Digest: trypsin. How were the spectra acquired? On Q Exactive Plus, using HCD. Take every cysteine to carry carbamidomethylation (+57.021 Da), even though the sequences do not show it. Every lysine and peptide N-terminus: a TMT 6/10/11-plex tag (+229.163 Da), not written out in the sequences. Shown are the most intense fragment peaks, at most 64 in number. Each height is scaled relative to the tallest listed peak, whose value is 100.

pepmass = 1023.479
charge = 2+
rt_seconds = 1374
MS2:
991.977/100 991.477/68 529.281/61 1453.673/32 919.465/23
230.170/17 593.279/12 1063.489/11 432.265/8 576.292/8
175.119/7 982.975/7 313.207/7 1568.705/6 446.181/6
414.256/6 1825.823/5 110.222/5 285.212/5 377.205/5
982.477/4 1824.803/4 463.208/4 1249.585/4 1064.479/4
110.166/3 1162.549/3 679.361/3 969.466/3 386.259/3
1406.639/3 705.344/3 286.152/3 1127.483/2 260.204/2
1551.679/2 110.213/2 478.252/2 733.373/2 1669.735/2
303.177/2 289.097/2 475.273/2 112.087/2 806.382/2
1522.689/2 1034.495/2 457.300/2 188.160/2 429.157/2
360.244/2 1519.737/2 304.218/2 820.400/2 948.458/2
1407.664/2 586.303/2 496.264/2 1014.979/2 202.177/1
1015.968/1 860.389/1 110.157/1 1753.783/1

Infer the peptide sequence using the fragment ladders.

Precursor record: m/z 1023.479 | charge 2+ | neutral mass 2044.943 Da.

The y ions, taken from the C-terminus, build up from water plus a proton (19.018):
y1 175.119: +156.101 = R
y2 303.177: +128.058 = Q
y3 463.208: +160.031 = C(+57.02)
y4 576.292: +113.084 = L/I
y6 806.382: +230.090 = a gap that could be E + T, or M + V
y7 919.465: +113.083 = L/I
y8 1034.495: +115.030 = D
y? 1162.549: +128.054 = a gap that could be Q, or A + G
y? 1249.585: +87.036 = S
y? 1453.673: +204.088 = a gap that could be F + G
y? 1568.705: +115.032 = a gap consistent with D
y? 1669.735: +101.030 = T
Last y -> MH+ (whole peptide): 376.22 = M(+15.99) with the terminal +229.16

b ladder as read from the N-terminus, with a proton (1.007) as the base:
b1 377.205: +376.198 = M(+15.99) with the terminal +229.16
b2 478.252: +101.047 = T
b3 593.279: +115.027 = a gap consistent with D
b? 1127.483: +534.204 = a gap (residues unknown)

Putting the steps together: M(ox)T{115.027}{204.088}S{128.054}DL{230.090}LCQR. This is not a full sequence. I and L are not distinguished.

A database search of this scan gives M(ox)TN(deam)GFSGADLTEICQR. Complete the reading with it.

115.027 Da is N(deam), whose residues add up to 115.027.
204.088 Da is GF, whose residues add up to 204.090.
128.054 Da is GA, whose residues add up to 128.059.
230.090 Da is TE, whose residues add up to 230.090.
Total: 2044.940 Da calculated, 2044.943 Da from the precursor.

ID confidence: high
Fragment annotation:
175.12  y1
303.18  y2
463.21  y3
576.29  y4
806.38  y6
919.47  y7
1034.50  y8
1162.55  y10
1249.59  y11
1453.67  y13
1568.71  y14
1669.74  y15
377.21  b1
478.25  b2
593.28  b3
1127.48  b9
286.15  y2-NH3
446.18  y3-NH3
1551.68  y14-NH3
414.26  b2-CH4SO
529.28  b3-CH4SO
586.30  b4-CH4SO
733.37  b5-CH4SO
820.40  b6-CH4SO
948.46  b8-CH4SO
1063.49  b9-CH4SO
1519.74  b13-CH4SO
991.48  precursor-CH4SO 2+
112.09  Imm-R-NH3
230.17  tag ion
991.98  precursor-CH4SO 2+ isotope